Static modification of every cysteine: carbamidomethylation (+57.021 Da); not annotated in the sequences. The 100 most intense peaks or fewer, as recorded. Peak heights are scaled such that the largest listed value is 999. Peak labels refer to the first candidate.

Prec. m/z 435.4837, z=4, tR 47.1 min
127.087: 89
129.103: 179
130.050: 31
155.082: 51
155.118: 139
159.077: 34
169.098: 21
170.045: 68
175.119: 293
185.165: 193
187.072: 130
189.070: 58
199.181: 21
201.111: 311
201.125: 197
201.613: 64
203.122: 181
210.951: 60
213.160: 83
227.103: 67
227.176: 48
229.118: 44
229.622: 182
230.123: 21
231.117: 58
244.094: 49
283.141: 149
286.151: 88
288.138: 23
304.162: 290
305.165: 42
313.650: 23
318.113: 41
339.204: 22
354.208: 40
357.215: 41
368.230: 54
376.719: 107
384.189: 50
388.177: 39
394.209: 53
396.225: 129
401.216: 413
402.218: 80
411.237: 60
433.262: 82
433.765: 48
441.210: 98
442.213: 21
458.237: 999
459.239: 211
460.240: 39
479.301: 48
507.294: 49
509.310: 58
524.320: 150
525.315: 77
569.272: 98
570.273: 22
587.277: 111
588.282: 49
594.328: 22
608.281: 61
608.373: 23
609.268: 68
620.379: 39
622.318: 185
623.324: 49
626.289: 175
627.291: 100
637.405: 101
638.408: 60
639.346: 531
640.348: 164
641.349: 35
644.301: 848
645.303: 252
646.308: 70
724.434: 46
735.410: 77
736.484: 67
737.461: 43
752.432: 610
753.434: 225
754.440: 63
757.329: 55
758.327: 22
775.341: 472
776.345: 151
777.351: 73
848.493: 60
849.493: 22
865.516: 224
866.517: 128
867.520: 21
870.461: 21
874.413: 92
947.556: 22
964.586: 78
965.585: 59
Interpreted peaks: 175.119 y1+ | 304.162 y2+ | 401.216 y3+ | 201.111 y3++ | 458.237 y4+ | 229.622 y4++ | 587.277 y5+ | 644.301 y6+ | 775.341 y7+ | 388.177 y7++ | 874.413 y8+ | 229.118 b2+ | 357.215 b3+ | 639.346 b6+ | 752.432 b7+ | 376.719 b7++ | 865.516 b8+ | 433.262 b8++ | 964.586 b9+ | 286.151 y2-H2O+ | 384.189 y3-NH3+ | 441.210 y4-NH3+ | 569.272 y5-H2O+ | 626.289 y6-H2O+ | 313.650 y6-H2O++ | 757.329 y7-H2O+ | 339.204 b3-H2O+ | 507.294 b5-H2O+ | 622.318 b6-NH3+ | 735.410 b7-NH3+ | 848.493 b8-NH3+ | 947.556 b9-NH3+ | 201.125 a2+ | 724.434 a7+ | 127.087 internal-GP-CO | 155.082 internal-GP | 159.077 internal-GE-CO | 169.098 internal-PA | 185.165 internal-LV-CO | 187.072 internal-GE | 189.070 internal-MG | 199.181 internal-IL-CO | 203.122 internal-VM-CO | 213.160 internal-LV | 227.103 internal-PE | 227.176 internal-IL | 231.117 internal-VM | 244.094 internal-GEG | 283.141 internal-PAN | 288.138 internal-VMG | 318.113 internal-MGE | 396.225 internal-PANI | 411.237 internal-KPAN | 509.310 internal-PANIL | 608.373 internal-PANILV | 201.613 y3++ M+1 | 230.123 y4++ M+1 | 305.165 y2+ M+1 | 402.218 y3+ M+1 | 433.765 b8++ M+1 | 442.213 y4-NH3+ M+1 | 459.239 y4+ M+1 | 460.240 y4+ M+2 | 570.273 y5-H2O+ M+1 | 588.282 y5+ M+1 | 623.324 b6-NH3+ M+1 | 627.291 y6-H2O+ M+1 | 640.348 b6+ M+1 | 641.349 b6+ M+2 | 645.303 y6+ M+1 | 646.308 y6+ M+2 | 753.434 b7+ M+1 | 754.440 b7+ M+2 | 758.327 y7-H2O+ M+1 | 776.345 y7+ M+1 | 777.351 y7+ M+2 | 849.493 b8-NH3+ M+1 | 866.517 b8+ M+1 | 867.520 b8+ M+2 | 965.585 b9+ M+1
Ranked matches:
1) DLKPANILVMGEGPER | 99%
Calculated monoisotopic mass: 1737.9084 Da | Error: -1.5 ppm | Matched intensity: 89% | Bond coverage: 12 of 15 | Measured neutral mass: 1737.906 Da | Residues the ladder does not order: D1-L2, P4-N6

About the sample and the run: Organism of origin: Homo sapiens. Enzyme used for proteolysis: trypsin. Method used for fragmentation: HCD.